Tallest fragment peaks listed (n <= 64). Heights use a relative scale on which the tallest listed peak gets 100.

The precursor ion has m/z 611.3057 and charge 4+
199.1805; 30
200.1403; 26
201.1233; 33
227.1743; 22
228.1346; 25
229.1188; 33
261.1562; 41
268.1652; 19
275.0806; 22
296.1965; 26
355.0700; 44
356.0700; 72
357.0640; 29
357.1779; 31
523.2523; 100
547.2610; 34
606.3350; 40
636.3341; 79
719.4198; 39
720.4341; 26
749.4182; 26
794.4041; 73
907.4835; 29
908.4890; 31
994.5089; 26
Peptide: IDQLEC[Carbamidomethyl]DHQLIQEALIFDNK
How sure: 90%
Could also be: none
Monoisotopic mass: 2441.1897 Da | Precursor mass error: +1.6 ppm | Bonds covered: 6 of 19 | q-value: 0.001 | Source protein: Alpha-actinin-1 (Actn1, Q7TPR4) | Protein positions: 685-704 | Protein's organism: Mus musculus | Measured neutral mass: 2441.194 Da | Stretches of unproven order: I1-D2, L4-A14, F17-D18, N19-K20
Peak annotations: y2 (261.1562); y4 (523.2523); y5 (636.3341); y6 (749.4182); b2 (229.1188); b3 (357.1779); a2 (201.1233)

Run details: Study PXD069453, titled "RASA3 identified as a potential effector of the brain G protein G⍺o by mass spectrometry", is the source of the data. This sample is of Mus musculus origin. Whole brain lysate pretreated with GDP or GTPγS; anti-Gαo or control IgG crosslinked-bead IP; short SDS-PAGE gel plug, in-gel trypsin digestion; nanoACQUITY UPLC C18, Q Exactive Plus DDA HCD. Recorded for this sample: material: whole brain lysate immunoprecipitate; treatment: anti-Gαo IP, GDP; dose: 100 µM nucleotide; extract: gel plug in-gel tryptic digest. Digestion was done with trypsin. What were the spectra measured on? Q Exactive Plus.